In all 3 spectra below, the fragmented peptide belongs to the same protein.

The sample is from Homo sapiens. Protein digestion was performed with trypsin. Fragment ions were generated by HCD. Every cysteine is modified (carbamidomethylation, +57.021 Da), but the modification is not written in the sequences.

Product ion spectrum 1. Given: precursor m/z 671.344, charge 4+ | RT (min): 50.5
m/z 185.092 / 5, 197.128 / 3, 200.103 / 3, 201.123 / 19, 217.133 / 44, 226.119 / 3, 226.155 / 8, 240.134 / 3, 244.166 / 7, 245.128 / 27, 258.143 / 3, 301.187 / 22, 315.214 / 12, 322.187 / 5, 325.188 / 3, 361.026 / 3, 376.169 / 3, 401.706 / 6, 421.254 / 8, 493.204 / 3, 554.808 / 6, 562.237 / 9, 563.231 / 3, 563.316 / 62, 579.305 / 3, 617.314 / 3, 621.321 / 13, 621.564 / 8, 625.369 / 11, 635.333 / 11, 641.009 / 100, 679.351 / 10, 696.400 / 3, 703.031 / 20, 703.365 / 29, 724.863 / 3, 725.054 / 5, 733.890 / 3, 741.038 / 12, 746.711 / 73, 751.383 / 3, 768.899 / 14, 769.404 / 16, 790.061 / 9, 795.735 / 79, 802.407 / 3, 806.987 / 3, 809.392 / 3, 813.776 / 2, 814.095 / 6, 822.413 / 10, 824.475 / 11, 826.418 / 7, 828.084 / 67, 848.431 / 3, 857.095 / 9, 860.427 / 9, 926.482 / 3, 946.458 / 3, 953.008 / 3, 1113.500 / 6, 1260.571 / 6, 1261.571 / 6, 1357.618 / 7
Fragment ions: 315.214 = y5(2+); 421.254 = y7(2+) +PD; 563.316 = y9(2+) +FH; 768.899 = y13(2+); 826.418 = y14(2+) +D; 641.009 = y16(3+) +IR; 679.351 = y17(3+) +D; 703.031 = y18(3+) +A; 746.711 = y19(3+) +M; 795.735 = y20(3+) +F; 828.084 = y21(3+) +P; 857.095 = y22(3+) +S; 201.123 = b2 +LS; 824.475 = y7-NH3; 554.808 = y9-NH3(2+); 185.092 = SP internal; 217.133 = PF-CO internal; 226.119 = PQ internal; 245.128 = PF internal; 376.169 = PFM internal; 703.365 = y18(3+) M+1; 769.404 = y13(2+) M+1
Best hit: LSPFMADIRDAPQDFHPDRVKAR
Certainty: 99%

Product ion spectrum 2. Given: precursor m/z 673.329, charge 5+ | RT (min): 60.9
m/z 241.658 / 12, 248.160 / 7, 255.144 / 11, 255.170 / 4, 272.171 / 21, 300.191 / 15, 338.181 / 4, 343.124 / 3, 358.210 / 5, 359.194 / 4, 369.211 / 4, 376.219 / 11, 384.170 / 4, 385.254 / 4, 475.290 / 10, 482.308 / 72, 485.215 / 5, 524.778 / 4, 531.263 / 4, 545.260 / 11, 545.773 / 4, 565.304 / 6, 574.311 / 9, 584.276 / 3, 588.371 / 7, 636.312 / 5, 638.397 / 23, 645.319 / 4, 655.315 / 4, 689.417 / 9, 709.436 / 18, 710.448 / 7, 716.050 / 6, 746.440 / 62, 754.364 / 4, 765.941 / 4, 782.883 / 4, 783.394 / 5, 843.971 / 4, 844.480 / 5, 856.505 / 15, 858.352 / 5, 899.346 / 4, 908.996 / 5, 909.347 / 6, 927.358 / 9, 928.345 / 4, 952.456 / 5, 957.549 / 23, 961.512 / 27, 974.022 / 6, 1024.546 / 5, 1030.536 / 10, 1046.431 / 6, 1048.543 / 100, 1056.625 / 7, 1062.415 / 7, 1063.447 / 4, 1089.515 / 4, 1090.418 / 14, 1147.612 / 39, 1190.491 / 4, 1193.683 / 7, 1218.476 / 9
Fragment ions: 272.171 = y2 +PR; 385.254 = y3 +I; 482.308 = y4 +P; 241.658 = y4(2+); 638.397 = y6 +GV; 709.436 = y7 +A; 856.505 = y8 +F; 957.549 = y9 +T; 1056.625 = y10 +V; 1193.683 = y11 +H; 765.941 = y14(2+) +HTV; 843.971 = y16(2+) +GV; 974.022 = y18(2+) +ME; 1024.546 = y19(2+) +T; 927.358 = b8; 1090.418 = b9 +Y; 1218.476 = b10 +Q; 255.144 = y2-NH3; 343.124 = b4-H2O; 909.347 = b8-H2O; 858.352 = b15-H2O(2+); 1190.491 = a10; 338.181 = VHT internal; 844.480 = y16(2+) M+1
Best hit: GDSTYRCSYQPTMEGVHTVHVTFAGVPIPR
Certainty: 99%

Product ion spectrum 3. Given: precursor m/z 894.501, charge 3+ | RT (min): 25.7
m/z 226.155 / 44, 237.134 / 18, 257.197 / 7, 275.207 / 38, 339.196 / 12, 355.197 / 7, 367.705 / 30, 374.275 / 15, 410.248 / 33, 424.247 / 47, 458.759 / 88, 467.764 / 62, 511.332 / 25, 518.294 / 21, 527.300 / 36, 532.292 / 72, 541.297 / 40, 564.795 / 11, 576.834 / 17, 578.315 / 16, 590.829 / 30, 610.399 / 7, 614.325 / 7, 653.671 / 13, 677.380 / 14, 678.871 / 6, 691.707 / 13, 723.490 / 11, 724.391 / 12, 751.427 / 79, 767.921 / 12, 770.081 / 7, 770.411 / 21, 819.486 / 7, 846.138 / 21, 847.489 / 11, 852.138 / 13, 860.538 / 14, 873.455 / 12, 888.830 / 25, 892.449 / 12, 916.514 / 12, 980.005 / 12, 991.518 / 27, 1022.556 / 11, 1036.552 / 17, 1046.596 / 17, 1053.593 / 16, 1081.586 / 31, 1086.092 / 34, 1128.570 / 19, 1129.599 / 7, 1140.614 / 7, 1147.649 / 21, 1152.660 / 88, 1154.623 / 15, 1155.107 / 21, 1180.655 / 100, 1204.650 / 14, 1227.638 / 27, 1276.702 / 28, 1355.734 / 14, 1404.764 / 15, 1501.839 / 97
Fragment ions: 275.207 = y2 +KK; 374.275 = y3 +V; 511.332 = y4 +H; 610.399 = y5 +V; 723.490 = y6 +L; 860.538 = y7 +H; 1046.596 = y9 +GE; 1147.649 = y10 +T; 1276.702 = y11 +E; 1501.839 = y13 +PK; 751.427 = y13(2+); 578.315 = b5; 677.380 = b6 +V; 339.196 = b6(2+); 367.705 = b7(2+) +G; 847.489 = b8 +I; 424.247 = b8(2+); 467.764 = b9(2+) +S; 1081.586 = b10 +F; 541.297 = b10(2+); 1180.655 = b11 +V; 590.829 = b11(2+); 767.921 = b14(2+) +PKE; 980.005 = b18(2+); 1036.552 = b19(2+) +L; 1086.092 = b20(2+) +V; 1154.623 = b21(2+) +H; 257.197 = y2-H2O; 1140.614 = y21-H2O(2+); 916.514 = b9-H2O; 458.759 = b9-H2O(2+); 532.292 = b10-H2O(2+); 1053.593 = a10; 1152.660 = a11; 888.830 = precursor-NH3(3+); 226.155 = PK internal; 237.134 = HV internal; 355.197 = PKE internal
Best hit: LRNGHVGISFVPKETGEHLVHVKK
Certainty: 99%

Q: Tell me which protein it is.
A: Filamin-A (FLNA, P21333).